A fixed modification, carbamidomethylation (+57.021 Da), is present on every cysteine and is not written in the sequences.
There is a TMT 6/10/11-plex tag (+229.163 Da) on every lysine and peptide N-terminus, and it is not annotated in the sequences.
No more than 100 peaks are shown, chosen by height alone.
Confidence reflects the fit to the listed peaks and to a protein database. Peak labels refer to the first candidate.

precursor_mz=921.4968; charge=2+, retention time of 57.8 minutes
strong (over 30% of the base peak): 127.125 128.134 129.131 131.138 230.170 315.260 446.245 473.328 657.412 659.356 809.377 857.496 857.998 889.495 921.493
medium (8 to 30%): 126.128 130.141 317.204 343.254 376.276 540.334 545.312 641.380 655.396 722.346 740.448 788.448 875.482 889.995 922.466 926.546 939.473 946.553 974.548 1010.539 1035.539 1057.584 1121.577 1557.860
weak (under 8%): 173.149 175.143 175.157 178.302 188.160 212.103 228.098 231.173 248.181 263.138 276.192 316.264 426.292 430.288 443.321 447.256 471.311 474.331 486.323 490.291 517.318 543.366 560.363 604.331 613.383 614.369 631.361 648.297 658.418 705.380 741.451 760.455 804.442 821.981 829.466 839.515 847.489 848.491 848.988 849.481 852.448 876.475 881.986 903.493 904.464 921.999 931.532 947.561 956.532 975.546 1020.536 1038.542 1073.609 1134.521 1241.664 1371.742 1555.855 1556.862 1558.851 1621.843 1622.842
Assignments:
| m/z | ion |
|---|---|
| 376.276 | y1+ |
| 473.328 | y2+ |
| 560.363 | y3+ |
| 657.412 | y4+ |
| 804.442 | y5+ |
| 343.254 | b1+ |
| 490.291 | b2+ |
| 604.331 | b3+ |
| 705.380 | b4+ |
| 852.448 | b5+ |
| 939.473 | b6+ |
| 1038.542 | b7+ |
| 740.448 | y5-CH4SO+ |
| 839.515 | y6-CH4SO+ |
| 926.546 | y7-CH4SO+ |
| 426.292 | b2-CH4SO+ |
| 540.334 | b3-CH4SO+ |
| 641.380 | b4-CH4SO+ |
| 788.448 | b5-CH4SO+ |
| 875.482 | b6-CH4SO+ |
| 974.548 | b7-CH4SO+ |
| 1020.536 | b7-H2O+ |
| 315.260 | a1+ |
| 889.495 | prec-CH4SO++ |
| 921.493 | prec++ |
| 230.170 | cleaved tag |
| 126.128 | reporter |
| 127.125 | reporter |
| 128.134 | reporter |
| 129.131 | reporter |
| 130.141 | reporter |
| 131.138 | reporter |
| 231.173 | cleaved tag 13C |
| 316.264 | a1+ 13C |
| 474.331 | y2+ 13C |
| 658.418 | y4+ 13C |
| 741.451 | y5-CH4SO+ 13C |
| 889.995 | prec-CH4SO++ 13C |
| 921.999 | prec++ 13C |
| 975.546 | b7-CH4SO+ 13C |
Potential peptides: {"IM(ox)NTFSVM(ox)PSPK": "very strong"}
PTMs: oxidation on M2 and oxidation on M8
Formula: C76[13C]8H138N16[15N]2O23S2
Theoretical neutral mass: 1840.9833 Da
Matched intensity: 60%
Bonds covered: 11 of 11
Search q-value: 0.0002
Measured neutral mass: 1840.979 Da
Order not fixed by the main ion series: none

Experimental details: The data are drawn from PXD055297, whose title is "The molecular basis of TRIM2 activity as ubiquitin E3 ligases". Species listed for the study: Homo sapiens and Mus musculus. Conditions of this sample: method: TMT isobaric labelling, high pH reversed-phase fractionation, nanoLC-MS/MS DDA; fraction: fraction 7. Protein cleavage by trypsin. Fragmentation was done with HCD.